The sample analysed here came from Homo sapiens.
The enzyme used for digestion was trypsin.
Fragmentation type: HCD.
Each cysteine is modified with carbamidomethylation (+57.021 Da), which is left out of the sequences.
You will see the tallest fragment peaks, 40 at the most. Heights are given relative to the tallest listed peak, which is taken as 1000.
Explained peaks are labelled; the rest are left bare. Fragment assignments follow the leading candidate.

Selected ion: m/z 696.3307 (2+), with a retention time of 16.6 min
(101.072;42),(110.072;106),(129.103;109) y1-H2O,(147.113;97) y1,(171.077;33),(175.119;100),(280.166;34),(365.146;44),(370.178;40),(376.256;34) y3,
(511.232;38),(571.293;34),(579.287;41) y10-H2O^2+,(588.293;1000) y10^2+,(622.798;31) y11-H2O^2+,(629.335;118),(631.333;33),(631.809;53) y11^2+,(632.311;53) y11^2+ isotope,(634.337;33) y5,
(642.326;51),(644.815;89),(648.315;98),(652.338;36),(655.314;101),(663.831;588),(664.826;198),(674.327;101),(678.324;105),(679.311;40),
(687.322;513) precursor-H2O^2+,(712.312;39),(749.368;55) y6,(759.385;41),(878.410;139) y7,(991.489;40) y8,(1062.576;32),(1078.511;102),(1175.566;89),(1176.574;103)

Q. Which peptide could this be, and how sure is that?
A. ESPSLEDEETKK
Certainty: very strong, 99%